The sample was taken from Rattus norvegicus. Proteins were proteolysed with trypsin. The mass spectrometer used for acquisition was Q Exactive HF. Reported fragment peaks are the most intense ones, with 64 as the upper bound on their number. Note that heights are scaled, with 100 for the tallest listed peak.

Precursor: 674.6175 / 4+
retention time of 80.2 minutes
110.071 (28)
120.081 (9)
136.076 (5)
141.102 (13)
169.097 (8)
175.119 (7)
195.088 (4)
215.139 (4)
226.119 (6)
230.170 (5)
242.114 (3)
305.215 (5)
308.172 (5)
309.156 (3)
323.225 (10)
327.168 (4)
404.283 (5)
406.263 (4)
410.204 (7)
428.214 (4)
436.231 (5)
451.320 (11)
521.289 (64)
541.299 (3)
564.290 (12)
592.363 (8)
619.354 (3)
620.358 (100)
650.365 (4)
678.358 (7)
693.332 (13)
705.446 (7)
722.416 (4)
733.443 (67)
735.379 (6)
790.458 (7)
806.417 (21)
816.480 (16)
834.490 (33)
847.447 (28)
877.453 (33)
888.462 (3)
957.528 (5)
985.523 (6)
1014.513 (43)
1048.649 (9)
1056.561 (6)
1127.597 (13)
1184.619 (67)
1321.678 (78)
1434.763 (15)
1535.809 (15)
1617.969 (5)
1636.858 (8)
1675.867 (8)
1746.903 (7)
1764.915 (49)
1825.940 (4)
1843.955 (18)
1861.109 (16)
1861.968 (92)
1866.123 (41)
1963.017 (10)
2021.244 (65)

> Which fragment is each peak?
175.119: y1 +R
436.231: y4 +GGF
564.290: y5 +Q
693.332: y6 +E
806.417: y7 +L
877.453: y8 +A
1014.513: y9 +H
1127.597: y10 +L
1184.619: y11 +G
1321.678: y12 +H
1434.763: y13 +I
1535.809: y14 +T
1636.858: y15 +T
847.447: y16++ +G
1764.915: y17 +A
1861.968: y18 +P
1963.017: y19 +T
406.263: b1 +[TMTpro]-T
521.289: b2 +D
620.358: b3 +V
733.443: b4 +L
834.490: b5 +T
1675.867: y16-H2O
1746.903: y17-H2O
1843.955: y18-H2O
816.480: b5-H2O
592.363: a3
705.446: a4
141.102: int PA-CO
169.097: int PA
195.088: int HG
215.139: int LT
226.119: int PAG
308.172: int IHG
327.168: int TPAG
428.214: int LEQG
541.299: int PAGTTI
110.071: imm(H)
120.081: imm(F)
305.215: whole tag

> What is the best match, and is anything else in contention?
[TMTpro]-TDVLTPAGTTIHGLHALEQGGFR [0.99]

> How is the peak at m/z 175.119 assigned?
Assignment for m/z 175.119: y1, i.e. the last residue (R), charge 1+.

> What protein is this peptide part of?
Pyrroline-5-carboxylate reductase 3 (Pycr3, Q5PQJ6), residues 232 to 254.

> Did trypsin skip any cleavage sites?
No missed cleavages.

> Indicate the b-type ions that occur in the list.
b1, b2, b3, b4 and b5.